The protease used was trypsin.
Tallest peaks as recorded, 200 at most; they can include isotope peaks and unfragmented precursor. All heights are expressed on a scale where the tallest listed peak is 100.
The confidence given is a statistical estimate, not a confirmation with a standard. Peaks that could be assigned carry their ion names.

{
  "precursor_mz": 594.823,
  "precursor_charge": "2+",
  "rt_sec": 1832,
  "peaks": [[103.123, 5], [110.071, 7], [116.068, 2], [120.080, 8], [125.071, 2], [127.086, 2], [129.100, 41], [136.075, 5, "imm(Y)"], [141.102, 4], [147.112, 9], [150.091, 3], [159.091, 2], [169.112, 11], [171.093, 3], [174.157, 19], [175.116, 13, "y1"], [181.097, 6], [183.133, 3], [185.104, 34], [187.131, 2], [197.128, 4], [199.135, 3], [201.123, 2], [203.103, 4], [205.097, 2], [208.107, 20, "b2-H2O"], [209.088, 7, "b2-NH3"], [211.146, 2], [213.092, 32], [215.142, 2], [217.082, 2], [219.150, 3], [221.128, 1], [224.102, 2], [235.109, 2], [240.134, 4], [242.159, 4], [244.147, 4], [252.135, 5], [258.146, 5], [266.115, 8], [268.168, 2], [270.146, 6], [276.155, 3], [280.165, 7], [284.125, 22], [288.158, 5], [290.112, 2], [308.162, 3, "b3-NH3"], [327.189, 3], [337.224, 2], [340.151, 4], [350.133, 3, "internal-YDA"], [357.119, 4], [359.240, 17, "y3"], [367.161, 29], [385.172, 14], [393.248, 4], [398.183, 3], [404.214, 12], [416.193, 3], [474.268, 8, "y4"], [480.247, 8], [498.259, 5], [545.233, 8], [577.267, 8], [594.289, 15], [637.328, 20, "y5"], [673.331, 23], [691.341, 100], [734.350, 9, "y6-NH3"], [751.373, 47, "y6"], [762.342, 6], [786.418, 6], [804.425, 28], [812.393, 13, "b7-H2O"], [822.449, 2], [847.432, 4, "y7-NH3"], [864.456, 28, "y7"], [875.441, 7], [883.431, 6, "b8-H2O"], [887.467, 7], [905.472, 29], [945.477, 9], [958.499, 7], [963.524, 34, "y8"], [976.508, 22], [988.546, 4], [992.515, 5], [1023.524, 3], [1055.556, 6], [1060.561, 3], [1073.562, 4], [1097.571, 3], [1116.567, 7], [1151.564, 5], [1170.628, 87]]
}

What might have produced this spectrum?
QPVLNYDALR - 99%

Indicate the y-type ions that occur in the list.
y1, y3, y4, y5, y6, y7 and y8.